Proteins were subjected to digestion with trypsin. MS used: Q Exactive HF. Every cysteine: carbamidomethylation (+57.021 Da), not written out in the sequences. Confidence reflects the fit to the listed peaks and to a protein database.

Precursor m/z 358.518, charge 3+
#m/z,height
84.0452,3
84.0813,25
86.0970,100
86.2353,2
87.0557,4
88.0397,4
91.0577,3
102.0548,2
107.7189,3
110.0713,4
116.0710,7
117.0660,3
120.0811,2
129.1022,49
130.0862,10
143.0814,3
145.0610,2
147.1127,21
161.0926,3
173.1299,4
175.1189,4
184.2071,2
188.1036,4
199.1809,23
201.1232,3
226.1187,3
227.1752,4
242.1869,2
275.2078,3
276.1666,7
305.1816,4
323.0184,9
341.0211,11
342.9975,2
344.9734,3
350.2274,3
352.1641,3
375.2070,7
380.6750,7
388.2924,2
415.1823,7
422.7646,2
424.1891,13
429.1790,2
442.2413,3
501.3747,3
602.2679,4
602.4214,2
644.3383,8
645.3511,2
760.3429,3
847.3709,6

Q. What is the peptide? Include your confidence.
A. ILSGTCHSAK (high)

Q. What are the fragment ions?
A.
immonium K-NH3: 84.0813
immonium L/I: 86.0970
immonium H: 110.0713
internal SG-CO: 117.0660
y1-H2O: 129.1022
y1-NH3: 130.0862
internal SG: 145.0610
y1: 147.1127
a2: 199.1809
y2-NH3: 201.1232
b2: 227.1752
y3: 305.1816
y6++: 352.1641
y7++: 380.6750
y8-H2O++: 415.1823
y8++: 424.1891
y4: 442.2413
y5: 602.2679
y7: 760.3429
y8: 847.3709